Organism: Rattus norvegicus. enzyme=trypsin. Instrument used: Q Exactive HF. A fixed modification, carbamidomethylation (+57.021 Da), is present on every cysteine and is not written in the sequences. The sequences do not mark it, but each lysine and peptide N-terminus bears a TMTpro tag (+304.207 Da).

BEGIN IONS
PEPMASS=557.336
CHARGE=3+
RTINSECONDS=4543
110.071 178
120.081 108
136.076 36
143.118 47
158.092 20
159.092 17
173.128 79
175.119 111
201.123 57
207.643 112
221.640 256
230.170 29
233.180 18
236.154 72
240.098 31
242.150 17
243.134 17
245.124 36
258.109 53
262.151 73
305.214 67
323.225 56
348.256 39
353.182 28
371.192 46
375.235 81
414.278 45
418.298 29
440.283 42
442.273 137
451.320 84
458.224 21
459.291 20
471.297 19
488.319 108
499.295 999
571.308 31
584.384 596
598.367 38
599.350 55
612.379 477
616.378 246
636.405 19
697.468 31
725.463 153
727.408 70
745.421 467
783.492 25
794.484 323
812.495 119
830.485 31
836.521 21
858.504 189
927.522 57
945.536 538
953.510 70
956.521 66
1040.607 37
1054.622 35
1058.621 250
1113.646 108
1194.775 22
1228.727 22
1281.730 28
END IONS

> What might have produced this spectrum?
HGILSIEQLISR (confidence 99%)

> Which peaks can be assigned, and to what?
175.12 y1, 262.15 y2, 375.24 y3, 488.32 y4, 616.38 y5, 745.42 y6, 858.50 y7, 945.54 y8, 1058.62 y9, 1228.73 y11, 442.27 b1, 221.64 b1^2, 499.30 b2, 612.38 b3, 725.46 b4, 812.50 b5, 1054.62 b7, 158.09 y1-NH3, 245.12 y2-NH3, 598.37 y5-H2O, 599.35 y5-NH3, 727.41 y6-H2O, 927.52 y8-H2O, 1040.61 y9-H2O, 794.48 b5-H2O, 414.28 a1, 471.30 a2, 584.38 a3, 697.47 a4, 173.13 internal LS-CO, 201.12 internal LS, 240.10 internal EQ-H2O, 242.15 internal QL, 243.13 internal IE, 258.11 internal EQ, 353.18 internal IEQ-H2O, 371.19 internal IEQ, 458.22 internal SIEQ, 110.07 immonium H, 305.21 whole tag

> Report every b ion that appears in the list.
b1, b2, b3, b4, b5 and b7.

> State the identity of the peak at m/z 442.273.
The identity of the m/z 442.273 peak is b1: the first residue (H), charge 1+.

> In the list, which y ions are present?
y1, y2, y3, y4, y5, y6, y7, y8, y9 and y11.

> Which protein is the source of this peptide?
G protein-coupled receptor 89 (Predicted), isoform CRA_b (Gpr89b, A6K3A0), residues 145 to 156 (shared; other genes: 1).